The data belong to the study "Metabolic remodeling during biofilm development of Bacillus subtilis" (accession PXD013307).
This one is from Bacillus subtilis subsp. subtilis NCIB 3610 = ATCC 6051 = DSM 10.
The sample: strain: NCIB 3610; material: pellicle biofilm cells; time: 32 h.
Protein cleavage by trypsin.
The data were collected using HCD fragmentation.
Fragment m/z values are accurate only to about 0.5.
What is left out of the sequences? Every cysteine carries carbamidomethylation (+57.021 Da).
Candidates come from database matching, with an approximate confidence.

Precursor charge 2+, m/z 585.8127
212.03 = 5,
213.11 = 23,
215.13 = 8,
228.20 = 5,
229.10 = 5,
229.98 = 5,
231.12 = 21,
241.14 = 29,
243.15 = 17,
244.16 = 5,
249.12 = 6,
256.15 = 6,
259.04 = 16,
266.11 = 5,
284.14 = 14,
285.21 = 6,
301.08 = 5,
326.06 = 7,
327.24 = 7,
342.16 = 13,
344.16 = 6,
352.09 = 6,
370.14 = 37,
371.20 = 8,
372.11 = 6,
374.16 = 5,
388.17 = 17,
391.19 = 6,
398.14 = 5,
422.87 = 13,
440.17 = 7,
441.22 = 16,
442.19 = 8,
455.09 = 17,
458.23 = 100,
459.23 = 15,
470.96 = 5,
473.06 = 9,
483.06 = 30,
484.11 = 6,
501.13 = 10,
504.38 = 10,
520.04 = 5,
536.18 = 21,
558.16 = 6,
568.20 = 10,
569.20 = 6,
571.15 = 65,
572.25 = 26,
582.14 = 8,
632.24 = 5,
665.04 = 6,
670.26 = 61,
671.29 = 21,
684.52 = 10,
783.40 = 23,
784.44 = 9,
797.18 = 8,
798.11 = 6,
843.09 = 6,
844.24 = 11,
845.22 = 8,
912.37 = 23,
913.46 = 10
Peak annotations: y3 at 458.23 | y4 at 571.15 | y5 at 670.26 | y6 at 783.40 | y7 at 912.37 | b2 at 259.04 | b3 at 388.17 | b4 at 501.13 | y2-NH3 at 344.16 | y3-H2O at 440.17 | y3-NH3 at 441.22 | b2-H2O at 241.14 | b3-H2O at 370.14 | b4-H2O at 483.06 | b5-H2O at 582.14 | a2 at 231.12 | b3-H2O isotope at 371.20 | y3 isotope at 459.23 | b4-H2O isotope at 484.11 | y4 isotope at 572.25 | y5 isotope at 671.29 | y6 isotope at 784.44 | y7 isotope at 913.46
Best candidate: EEELVIPWR (0.99)
Monoisotopic mass: 1169.6081 Da; Error: +2.4 ppm; Intensity explained: 62%; Bond coverage: 5 of 8; From protein: Probable sporulation protein YlmC (ylmC, O31725); Position in protein: 54-62; Order taken from the database: P7-R9